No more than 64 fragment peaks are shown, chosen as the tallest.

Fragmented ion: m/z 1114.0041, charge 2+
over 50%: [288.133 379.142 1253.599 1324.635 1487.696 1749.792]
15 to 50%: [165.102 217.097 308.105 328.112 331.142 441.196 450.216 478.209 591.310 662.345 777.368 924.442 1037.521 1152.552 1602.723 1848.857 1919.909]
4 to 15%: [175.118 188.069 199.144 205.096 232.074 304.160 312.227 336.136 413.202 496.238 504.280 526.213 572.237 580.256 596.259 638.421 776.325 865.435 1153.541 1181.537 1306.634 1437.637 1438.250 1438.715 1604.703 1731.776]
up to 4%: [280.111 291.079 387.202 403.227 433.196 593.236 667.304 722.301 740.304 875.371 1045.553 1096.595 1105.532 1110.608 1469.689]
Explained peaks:
- y1+, 175.12
- y2+, 304.16
- y3+, 403.23
- y4+, 504.28
- y5+, 591.31
- y6+, 662.35
- y7+, 777.37
- y8+, 924.44
- y9+, 1037.52
- y10+, 1152.55
- y11+, 1253.60
- y12+, 1324.64
- y13+, 1487.70
- y14+, 1602.72
- y15+, 1749.79
- y16+, 1848.86
- y17+, 1919.91
- b2+, 308.11
- b3+, 379.14
- b4+, 478.21
- b6+, 740.30
- y12-H2O+, 1306.63
- y13-H2O+, 1469.69
- y15-H2O+, 1731.78
- b6-H2O+, 722.30
- a2+, 280.11
- a4+, 450.22
- int(C[Carbamidomethyl]A), 232.07
- int(C[Carbamidomethyl]AV), 331.14
Potential peptides: {"FC[Carbamidomethyl]AVFDYATDLFDASTVER": "99%"}
Mods: carbamidomethylation on C2
Chemical formula: C100H143N23O33S
Theoretical neutral mass: 2225.9939 Da
Matched intensity: 69%
Backbone bonds with an ion: 17 of 18
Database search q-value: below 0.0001
Protein: Pyoverdine synthetase D (pvdD, Q9I182)
Position in protein: 435-453
Observed mass: 2225.994 Da
Order not shown by the fragments: F1-C2

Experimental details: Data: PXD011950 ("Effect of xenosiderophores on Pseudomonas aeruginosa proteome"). The biological source of the sample is Pseudomonas aeruginosa PAO1. The study asks how Pseudomonas aeruginosa changes its proteome when it senses siderophores made by other microbes (xenosiderophores). PAO1 was grown under iron starvation with or without different xenosiderophores, and cell lysates were analysed by shotgun proteomics in biological triplicates. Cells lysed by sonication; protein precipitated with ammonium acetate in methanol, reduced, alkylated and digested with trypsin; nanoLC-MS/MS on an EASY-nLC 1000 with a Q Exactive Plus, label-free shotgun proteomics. Experimental condition: strain: PAO1; material: cell lysate; medium: iron-starvation medium. Protein cleavage by trypsin.